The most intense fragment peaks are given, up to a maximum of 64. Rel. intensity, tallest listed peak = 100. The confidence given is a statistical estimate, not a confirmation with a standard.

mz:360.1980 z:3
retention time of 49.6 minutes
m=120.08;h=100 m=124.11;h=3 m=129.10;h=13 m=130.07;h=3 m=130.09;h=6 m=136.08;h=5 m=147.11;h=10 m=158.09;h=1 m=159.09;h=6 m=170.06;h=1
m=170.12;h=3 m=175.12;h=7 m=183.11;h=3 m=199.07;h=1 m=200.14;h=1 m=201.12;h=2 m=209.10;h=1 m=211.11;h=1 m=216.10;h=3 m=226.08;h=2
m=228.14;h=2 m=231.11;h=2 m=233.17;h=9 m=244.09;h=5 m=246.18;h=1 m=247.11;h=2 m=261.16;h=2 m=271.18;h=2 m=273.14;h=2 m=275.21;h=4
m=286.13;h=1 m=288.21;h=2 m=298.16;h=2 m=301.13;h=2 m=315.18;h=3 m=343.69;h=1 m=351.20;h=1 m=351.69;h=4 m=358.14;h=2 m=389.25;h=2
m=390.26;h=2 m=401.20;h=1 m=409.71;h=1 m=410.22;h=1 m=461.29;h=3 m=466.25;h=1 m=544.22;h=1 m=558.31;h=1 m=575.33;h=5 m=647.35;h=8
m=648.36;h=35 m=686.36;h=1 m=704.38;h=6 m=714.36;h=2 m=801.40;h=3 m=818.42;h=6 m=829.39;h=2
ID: FLNENWKK
Chance of being right: 99%
Alternatives: none in contention
Elemental formula: C51H75N13O13; Calculated monoisotopic mass: 1077.5607 Da; Error: +10.6 ppm; Share of listed intensity explained: 67%; Backbone bonds with an ion: 7 of 7; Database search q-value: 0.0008; From protein: Hemolymph juvenile hormone binding protein (A0A8R1WFH9); Position in protein: 615-622; Organism: Bombyx mori; Order not fixed by the main ion series: none
Interpreted peaks: 120.08 -> immonium F, 129.10 -> y1-H2O+, 147.11 -> y1+, 233.17 -> a2+, 159.09 -> immonium W, 818.42 -> y6+, 130.09 -> y1-NH3+, 704.38 -> y5+, 244.09 -> internal NE, 575.33 -> y4+, 275.21 -> y2+, 216.10 -> internal NE-CO, 801.40 -> y6-NH3+, 461.29 -> y3+, 315.18 -> internal WK, 228.14 -> internal LN, 261.16 -> b2+, 226.08 -> internal NE-H2O, 273.14 -> internal NW-CO, 301.13 -> internal NW, 358.14 -> internal NEN, 686.36 -> y5-H2O+, 401.20 -> y6-NH3++, 466.25 -> y7++, 558.31 -> y4-NH3+, 200.14 -> internal LN-CO, 410.22 -> y6++ isotope, 409.71 -> y6++, 343.69 -> y5-H2O++, 544.22 -> internal NENW

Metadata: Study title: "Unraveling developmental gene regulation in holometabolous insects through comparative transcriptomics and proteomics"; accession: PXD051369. The sample derives from Bombyx mori. Cleavage enzyme: trypsin. The mass spectrometer used was Orbitrap Exploris 480, with HCD as the fragmentation method.